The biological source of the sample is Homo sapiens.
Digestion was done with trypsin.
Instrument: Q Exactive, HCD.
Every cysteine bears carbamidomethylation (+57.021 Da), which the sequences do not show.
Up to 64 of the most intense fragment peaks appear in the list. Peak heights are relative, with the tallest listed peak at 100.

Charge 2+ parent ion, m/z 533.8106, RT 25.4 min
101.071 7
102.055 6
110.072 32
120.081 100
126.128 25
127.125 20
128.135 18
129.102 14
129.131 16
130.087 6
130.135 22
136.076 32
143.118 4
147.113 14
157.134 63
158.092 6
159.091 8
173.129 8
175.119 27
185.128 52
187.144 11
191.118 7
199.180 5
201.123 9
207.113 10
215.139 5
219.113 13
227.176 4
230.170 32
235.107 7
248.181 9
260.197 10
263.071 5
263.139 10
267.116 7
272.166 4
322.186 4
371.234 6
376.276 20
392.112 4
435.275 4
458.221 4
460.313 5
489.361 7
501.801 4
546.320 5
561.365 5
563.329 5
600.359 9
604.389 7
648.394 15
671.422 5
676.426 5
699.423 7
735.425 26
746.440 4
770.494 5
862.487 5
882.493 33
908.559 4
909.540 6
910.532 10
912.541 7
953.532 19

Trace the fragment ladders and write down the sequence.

Precursor: m/z 533.8106; charge: 2+; neutral mass: 1065.607 Da.

Stepping through the y ions from the C-terminus, beginning from water plus a proton (19.018):
y1 147.113: +128.095 = K
y2 260.197: +113.084 = L/I
y4 460.313: +200.116 = maybe L/I + S, or T + V; order not shown
y5 561.365: +101.052 = T
y6 648.394: +87.029 = S
y7 735.425: +87.031 = S
y8 882.493: +147.068 = F
y9 953.532: +71.039 = A
From the final y ion to the whole peptide (MH+): 113.08 = L/I

The steps fix LAFSST[200.116 Da]LK, where a mass stands for residues that they leave open. Any L could be I.

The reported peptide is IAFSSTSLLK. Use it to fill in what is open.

200.116 = SL (calculated 200.116)
Total: 1065.607 Da calculated, 1065.607 Da from the precursor.

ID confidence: very strong, 99%
Fragment assignments: 147.113 -> y1+, 260.197 -> y2+, 460.313 -> y4+, 561.365 -> y5+, 648.394 -> y6+, 735.425 -> y7+, 882.493 -> y8+, 953.532 -> y9+, 185.128 -> b2+, 129.102 -> y1-H2O+, 130.087 -> y1-NH3+, 157.134 -> a2+, 173.129 -> int(SL-CO), 191.118 -> int(AF-CO), 199.180 -> int(LL-CO), 201.123 -> int(SL), 207.113 -> int(FS-CO), 219.113 -> int(AF), 227.176 -> int(LL), 235.107 -> int(FS), 120.081 -> immonium F